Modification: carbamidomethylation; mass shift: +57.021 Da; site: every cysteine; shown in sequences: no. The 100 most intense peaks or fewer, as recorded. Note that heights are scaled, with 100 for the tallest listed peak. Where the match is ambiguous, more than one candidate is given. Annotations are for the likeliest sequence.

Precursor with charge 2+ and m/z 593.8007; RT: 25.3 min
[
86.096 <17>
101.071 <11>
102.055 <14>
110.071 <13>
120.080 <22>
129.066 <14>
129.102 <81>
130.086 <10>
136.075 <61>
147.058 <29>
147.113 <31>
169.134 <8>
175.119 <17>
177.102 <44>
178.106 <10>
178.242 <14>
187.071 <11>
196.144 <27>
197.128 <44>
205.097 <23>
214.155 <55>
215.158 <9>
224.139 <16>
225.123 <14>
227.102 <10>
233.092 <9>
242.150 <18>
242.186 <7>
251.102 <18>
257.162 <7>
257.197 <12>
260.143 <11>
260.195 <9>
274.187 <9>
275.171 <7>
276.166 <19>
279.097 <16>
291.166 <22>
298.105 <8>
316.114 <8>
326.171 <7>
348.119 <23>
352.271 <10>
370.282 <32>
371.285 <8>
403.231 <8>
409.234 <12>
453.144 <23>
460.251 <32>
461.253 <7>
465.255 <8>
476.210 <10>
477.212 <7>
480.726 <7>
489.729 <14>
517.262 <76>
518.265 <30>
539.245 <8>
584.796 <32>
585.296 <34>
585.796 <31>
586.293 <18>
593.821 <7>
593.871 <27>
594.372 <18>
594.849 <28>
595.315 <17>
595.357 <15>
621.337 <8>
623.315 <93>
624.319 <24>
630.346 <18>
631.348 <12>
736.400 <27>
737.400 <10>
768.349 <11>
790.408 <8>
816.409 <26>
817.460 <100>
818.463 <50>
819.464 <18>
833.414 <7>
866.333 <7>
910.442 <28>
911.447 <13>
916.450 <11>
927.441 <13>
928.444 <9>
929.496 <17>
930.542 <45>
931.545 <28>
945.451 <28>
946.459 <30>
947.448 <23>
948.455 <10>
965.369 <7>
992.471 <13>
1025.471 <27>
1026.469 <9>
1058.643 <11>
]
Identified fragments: [(86.10, "immonium L/I"), (101.07, "a1"), (102.06, "immonium E"), (129.10, "y1-H2O"), (130.09, "y1-NH3"), (147.11, "y1"), (214.16, "a2"), (215.16, "a2 isotope"), (224.14, "b2-H2O"), (225.12, "b2-NH3"), (242.15, "b2"), (291.17, "y3"), (298.11, "internal-EGE-H2O"), (316.11, "internal-EGE"), (517.26, "y5"), (518.27, "y5 isotope"), (539.25, "b5-H2O"), (584.80, "precursor-H2O 2+"), (585.30, "precursor-H2O 2+ isotope"), (585.80, "precursor-H2O 2+ 2nd isotope"), (586.29, "precursor-H2O 2+ 3rd isotope"), (630.35, "y6"), (631.35, "y6 isotope"), (816.41, "y8"), (927.44, "y9-H2O"), (928.44, "y9-H2O isotope"), (945.45, "y9"), (946.46, "y9 isotope")]
Ranking:
1) QIEGELPEGSK (confidence 0.99)
Monoisotopic mass: 1185.5877 Da | Error: -0.7 ppm | Matched intensity: 33% | Protein: Orotate phosphoribosyltransferase (pyrE, A0A2G9IHA2) | Organism: Prevotella intermedia | Neutral mass: 1185.587 Da | Cleavage: one end was not made by the enzyme | Stretches of unproven order: Q1-I2, G4-E5, P7-E8, G9-S10

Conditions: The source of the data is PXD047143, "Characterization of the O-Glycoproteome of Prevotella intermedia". Material from Prevotella intermedia ATCC 25611 = DSM 20706 was analysed. Sample conditions: strain: ATCC 25611. Digestion: trypsin. MS instrument: Orbitrap Fusion Lumos | fragmentation: HCD.